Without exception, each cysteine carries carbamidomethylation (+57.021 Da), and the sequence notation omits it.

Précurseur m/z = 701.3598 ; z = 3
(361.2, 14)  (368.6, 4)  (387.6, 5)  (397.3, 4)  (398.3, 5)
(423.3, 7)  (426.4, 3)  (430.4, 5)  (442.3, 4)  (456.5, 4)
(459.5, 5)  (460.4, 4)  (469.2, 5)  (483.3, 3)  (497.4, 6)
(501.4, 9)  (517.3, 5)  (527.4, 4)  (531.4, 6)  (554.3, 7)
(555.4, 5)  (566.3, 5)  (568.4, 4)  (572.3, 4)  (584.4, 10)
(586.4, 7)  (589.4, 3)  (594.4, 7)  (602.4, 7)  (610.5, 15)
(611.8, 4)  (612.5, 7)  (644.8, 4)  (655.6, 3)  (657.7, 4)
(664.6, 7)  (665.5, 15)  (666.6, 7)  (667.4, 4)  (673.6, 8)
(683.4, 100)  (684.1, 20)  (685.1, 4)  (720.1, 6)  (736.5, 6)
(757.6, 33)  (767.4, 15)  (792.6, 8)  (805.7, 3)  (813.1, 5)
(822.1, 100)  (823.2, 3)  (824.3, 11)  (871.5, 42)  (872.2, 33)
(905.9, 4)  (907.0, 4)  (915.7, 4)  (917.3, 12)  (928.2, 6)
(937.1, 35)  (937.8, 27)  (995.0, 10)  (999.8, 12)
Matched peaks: 664.6 is y6, 792.6 is y7, 610.5 is y11 2+, 757.6 is y13 2+, 871.5 is y15 2+, 937.1 is y16 2+, 995.0 is y17 2+, 361.2 is b3, 589.4 is b5, 736.5 is b6, 822.1 is y14 2+ or b14 2+
Best hit: NDMVEFFGEKLQGFLVTK [99%]
Chemical formula: C97H148N22O28S | Calculated mass: 2101.0554 Da | Intensity explained: 37% | Bonds covered: 8 of 17 | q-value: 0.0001 | Source protein: 5-methyltetrahydropteroyltriglutamate--homocysteine methyltransferase (metE, A6QE38) | Protein positions: 477-494 | Protein's organism: Staphylococcus aureus | Observed mass: 2101.058 Da

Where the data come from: This one is from Staphylococcus aureus subsp. aureus str. Newman. The study examines how a T-box riboswitch and RNase III/RNase J-mediated RNA decay control the methionine biosynthesis operon metICFE-mdh in Staphylococcus aureus. For proteomics, bacteria grown in chemically defined medium without methionine were given methionine and sampled over time, both for label-free protein quantification and for protein half-life determination by a SILAC-style heavy/light arginine and lysine medium switch. The protein sample was treated with trypsin for digestion. The spectra were recorded with CID fragmentation. The fragment scans are low resolution (about ±0.5 m/z).